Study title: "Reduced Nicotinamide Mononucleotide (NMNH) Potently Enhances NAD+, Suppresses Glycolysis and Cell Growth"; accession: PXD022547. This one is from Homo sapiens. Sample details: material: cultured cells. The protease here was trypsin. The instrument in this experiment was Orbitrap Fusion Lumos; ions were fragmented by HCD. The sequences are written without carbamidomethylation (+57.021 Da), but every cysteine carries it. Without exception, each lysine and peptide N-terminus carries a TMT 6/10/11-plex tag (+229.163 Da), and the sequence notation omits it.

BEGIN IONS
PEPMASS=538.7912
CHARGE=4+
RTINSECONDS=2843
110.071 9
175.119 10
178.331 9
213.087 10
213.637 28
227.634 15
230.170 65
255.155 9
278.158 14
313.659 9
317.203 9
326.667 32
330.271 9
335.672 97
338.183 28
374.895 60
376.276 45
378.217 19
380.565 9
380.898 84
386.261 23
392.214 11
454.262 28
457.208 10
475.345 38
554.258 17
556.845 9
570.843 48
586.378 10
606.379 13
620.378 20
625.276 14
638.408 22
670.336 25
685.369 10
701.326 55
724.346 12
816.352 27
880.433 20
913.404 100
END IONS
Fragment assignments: {"y1": 175.119, "y2": 338.183, "y4": 554.258, "y5": 701.326, "y6": 816.352, "y7": 913.404, "y7++": 457.208, "y9++": 685.369, "b1": 317.203, "b2": 454.262, "b2++": 227.634, "b3++": 278.158, "b4": 670.336, "b4++": 335.672, "b5++": 392.214, "b6++": 570.843, "b6+++": 380.898, "b7++": 620.378, "b4-H2O++": 326.667, "int. PD": 213.087, "int. DIK": 586.378, "immonium H": 110.071, "intact tag": 230.170}
Ranked matches: {"SHTDIKVPDFSEYR": "99%"}
PTMs: only the fixed ones; Calculated mass: 2151.1366 Da; Precursor mass error: -0.4 ppm; Share of listed intensity explained: 68%; Backbone bonds with an ion: 12 of 13; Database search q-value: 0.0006; Termini: one end was not made by the enzyme; Residues the ladder does not order: S11-E12